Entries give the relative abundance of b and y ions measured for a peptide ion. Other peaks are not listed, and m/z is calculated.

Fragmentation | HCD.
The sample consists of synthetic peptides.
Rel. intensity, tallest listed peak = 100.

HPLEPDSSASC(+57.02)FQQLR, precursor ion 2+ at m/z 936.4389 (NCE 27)
235.119; 100 <b(2)>
867.909; 82 <y(15)²⁺>
1395.632; 80 <y(12)>
1637.759; 57 <y(14)>
477.246; 34 <b(4)>
1524.675; 30 <y(13)>
1183.552; 24 <y(10)>
698.320; 19 <y(12)²⁺>
348.203; 10 <b(3)>
1734.812; 9 <y(15)>
938.451; 8 <y(7)>
175.119; 7 <y(1)>
689.325; 7 <b(6)>
762.841; 5 <y(13)²⁺>
1009.488; 5 <y(8)>
1096.520; 5 <y(9)>
819.383; 4 <y(14)²⁺>
851.419; 4 <y(6)>
416.262; 3 <y(3)>
691.389; 3 <y(5)>
288.203; 2 <y(2)>
544.320; 2 <y(4)>
1298.579; 2 <y(11)>
1697.759; 1 <b(15)>

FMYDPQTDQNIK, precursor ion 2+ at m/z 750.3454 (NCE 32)
943.484; 100 <y(8)>
279.116; 50 <b(2)>
472.246; 44 <y(8)²⁺>
1221.575; 27 <y(10)>
718.373; 24 <y(6)>
1058.511; 20 <y(9)>
502.298; 12 <y(4)>
147.113; 10 <y(1)>
617.325; 9 <y(5)>
557.206; 8 <b(4)>
846.432; 7 <y(7)>
374.240; 6 <y(3)>
260.197; 2 <y(2)>
529.759; 2 <y(9)²⁺>

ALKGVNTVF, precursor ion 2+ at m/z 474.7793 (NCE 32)
166.086; 100 <y(1)>
684.404; 78 <b(7)>
583.356; 28 <b(6)>
469.313; 19 <b(5)>
783.472; 11 <b(8)>
185.128; 10 <b(2)>
265.155; 9 <y(2)>
764.430; 8 <y(7)>
342.706; 6 <b(7)²⁺>
370.245; 5 <b(4)>
313.223; 3 <b(3)>
292.182; 2 <b(6)²⁺>

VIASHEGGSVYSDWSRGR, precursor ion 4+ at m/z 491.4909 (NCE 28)
584.268; 100 <y(16)³⁺>
531.578; 41 <y(14)³⁺>
621.963; 38 <y(17)³⁺>
728.334; 30 <y(13)²⁺>
663.813; 29 <y(12)²⁺>
560.589; 19 <y(15)³⁺>
331.180; 10 <y(5)²⁺>
213.160; 8 <b(2)>
513.741; 7 <y(8)²⁺>
635.302; 4 <y(11)²⁺>
796.864; 4 <y(14)²⁺>
432.210; 3 <y(7)²⁺>
840.380; 3 <y(15)²⁺>
563.275; 2 <y(9)²⁺>
606.791; 2 <y(10)²⁺>
838.405; 1 <b(9)>

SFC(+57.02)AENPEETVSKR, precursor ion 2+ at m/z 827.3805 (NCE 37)
945.500; 100 <y(8)>
1059.543; 40 <y(9)>
175.119; 26 <y(1)>
1259.623; 26 <y(11)>
1188.585; 25 <y(10)>
590.362; 20 <y(5)>
395.138; 19 <b(3)>
719.405; 16 <y(6)>
235.108; 15 <b(2)>
848.447; 9 <y(7)>
1419.653; 9 <y(12)>
390.246; 8 <y(3)>
489.314; 6 <y(4)>
466.175; 5 <b(4)>
473.254; 5 <y(8)²⁺>
303.214; 4 <y(2)>
595.218; 4 <b(5)>

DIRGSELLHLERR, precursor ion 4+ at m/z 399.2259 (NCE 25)
412.248; 100 <y(6)²⁺>
355.706; 66 <y(5)²⁺>
468.791; 60 <y(7)²⁺>
455.928; 56 <y(11)³⁺>
658.315; 38 <b(6)>
533.312; 17 <y(8)²⁺>
312.863; 15 <y(7)³⁺>
493.623; 14 <y(12)³⁺>
771.400; 14 <b(7)>
529.273; 12 <b(5)>
275.168; 10 <y(6)³⁺>
237.473; 7 <y(5)³⁺>
287.177; 7 <y(4)²⁺>
329.661; 6 <b(6)²⁺>
175.119; 5 <y(1)>
511.275; 5 <b(9)²⁺>
166.114; 4 <y(2)²⁺>
331.220; 4 <y(2)>
229.118; 3 <b(2)>
385.219; 3 <b(3)>
442.241; 3 <b(4)>
460.263; 3 <y(3)>
265.140; 2 <b(5)²⁺>
576.828; 2 <y(9)²⁺>
605.339; 2 <y(10)²⁺>
884.484; 2 <b(8)>
384.888; 1 <y(9)³⁺>
473.928; 1 <b(12)³⁺>
573.347; 1 <y(4)>

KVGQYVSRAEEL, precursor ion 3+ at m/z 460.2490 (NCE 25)
624.323; 100 <b(11)²⁺>
576.314; 34 <b(5)>
704.357; 31 <y(6)>
559.801; 29 <b(10)²⁺>
132.102; 27 <y(1)>
413.251; 11 <b(4)>
625.822; 8 <y(11)²⁺>
803.426; 4 <y(7)>
459.761; 3 <b(8)²⁺>
261.145; 2 <y(2)>
288.661; 2 <b(5)²⁺>
338.195; 2 <b(6)²⁺>
495.280; 2 <b(9)²⁺>
617.325; 2 <y(5)>
675.382; 2 <b(6)>
228.171; 1 <b(2)>
402.217; 1 <y(7)²⁺>

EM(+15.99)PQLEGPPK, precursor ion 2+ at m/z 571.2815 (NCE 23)
433.243; 100 <y(8)²⁺>
865.478; 85 <y(8)>
277.085; 33 <b(2)>
398.240; 15 <y(4)>
527.282; 11 <y(5)>
640.366; 8 <y(6)>
341.218; 6 <y(3)>
506.760; 3 <y(9)²⁺>
244.166; 2 <y(2)>
768.425; 2 <y(7)>
744.323; 1 <b(6)>

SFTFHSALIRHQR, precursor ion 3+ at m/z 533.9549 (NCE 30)
683.379; 100 <y(11)²⁺>
559.320; 67 <y(9)²⁺>
632.855; 48 <y(10)²⁺>
490.791; 31 <y(8)²⁺>
235.108; 22 <b(2)>
175.119; 9 <y(1)>
336.155; 9 <b(3)>
440.236; 5 <y(3)>
447.275; 5 <y(7)²⁺>
756.913; 3 <y(12)²⁺>
303.178; 2 <y(2)>
713.373; 2 <b(12)²⁺>
502.764; 1 <b(9)²⁺>
620.283; 1 <b(5)>
649.344; 1 <b(11)²⁺>

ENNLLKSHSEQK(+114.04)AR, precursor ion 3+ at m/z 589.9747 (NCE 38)
832.427; 100 <y(6)>
1056.518; 59 <y(8)>
592.810; 47 <y(9)²⁺>
969.486; 41 <y(7)>
616.353; 39 <y(4)>
745.395; 38 <y(5)>
649.352; 37 <y(10)²⁺>
528.763; 28 <y(8)²⁺>
485.247; 26 <y(7)²⁺>
244.093; 24 <b(2)>
488.294; 22 <y(3)>
175.119; 21 <y(1)>
358.136; 17 <b(3)>
705.894; 16 <y(11)²⁺>
762.916; 15 <y(12)²⁺>
584.304; 14 <b(5)>
246.156; 12 <y(2)>
1184.613; 12 <y(9)>
1297.697; 4 <y(10)>
416.717; 3 <y(6)²⁺>
819.937; 3 <y(13)²⁺>

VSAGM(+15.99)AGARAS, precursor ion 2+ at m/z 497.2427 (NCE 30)
532.284; 100 <y(6)>
807.378; 86 <y(9)>
894.410; 78 <y(10)>
736.341; 72 <y(8)>
461.247; 70 <y(5)>
187.108; 43 <b(2)>
447.709; 32 <y(10)²⁺>
679.319; 25 <y(7)>
368.674; 24 <y(8)²⁺>
340.163; 23 <y(7)²⁺>
404.193; 20 <y(9)²⁺>

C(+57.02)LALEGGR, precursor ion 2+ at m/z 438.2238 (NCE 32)
602.326; 100 <y(6)>
531.289; 31 <y(5)>
289.162; 20 <y(3)>
418.204; 20 <y(4)>
345.159; 19 <b(3)>
274.122; 18 <b(2)>
715.410; 9 <y(7)>
175.119; 5 <y(1)>